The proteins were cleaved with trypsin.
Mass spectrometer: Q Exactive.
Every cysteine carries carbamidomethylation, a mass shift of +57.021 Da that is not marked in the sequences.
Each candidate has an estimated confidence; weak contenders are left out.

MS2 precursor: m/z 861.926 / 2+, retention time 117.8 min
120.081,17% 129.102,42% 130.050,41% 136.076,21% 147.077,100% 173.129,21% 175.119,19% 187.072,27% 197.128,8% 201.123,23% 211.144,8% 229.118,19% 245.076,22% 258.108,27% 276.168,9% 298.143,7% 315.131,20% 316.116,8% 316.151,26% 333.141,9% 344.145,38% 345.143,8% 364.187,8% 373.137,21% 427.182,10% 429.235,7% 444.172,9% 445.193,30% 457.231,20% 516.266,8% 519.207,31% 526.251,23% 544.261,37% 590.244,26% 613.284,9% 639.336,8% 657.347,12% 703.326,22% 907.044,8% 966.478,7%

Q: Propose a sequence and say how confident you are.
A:
  SLDEVILSYLAGEGEQ, probability 99%

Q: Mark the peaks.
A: 147.08 y1; 130.05 y1-NH3; 344.15 int. DEV; 544.26 b5; 519.21 y5; 445.19 b4; 187.07 int. GE; 258.11 y2-H2O; 590.24 y6; 316.15 b3; 201.12 b2; 526.25 b5-H2O; 245.08 int. DE; 703.33 y7; 373.14 int. GEGE; 173.13 a2; 136.08 imm Y; 457.23 int. LDEV; 315.13 y3-H2O; 229.12 int. LD; 657.35 b6; 427.18 b4-H2O; 333.14 y3; 444.17 y4-H2O; 316.12 y3-NH3; 639.34 b6-H2O; 516.27 a5; 364.19 int. LSY; 298.14 b3-H2O

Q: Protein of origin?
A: Uncharacterized protein (MXAN_5749, Q1D0D7), residues 243 to 258.

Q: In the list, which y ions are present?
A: y1, y3, y5, y6 and y7.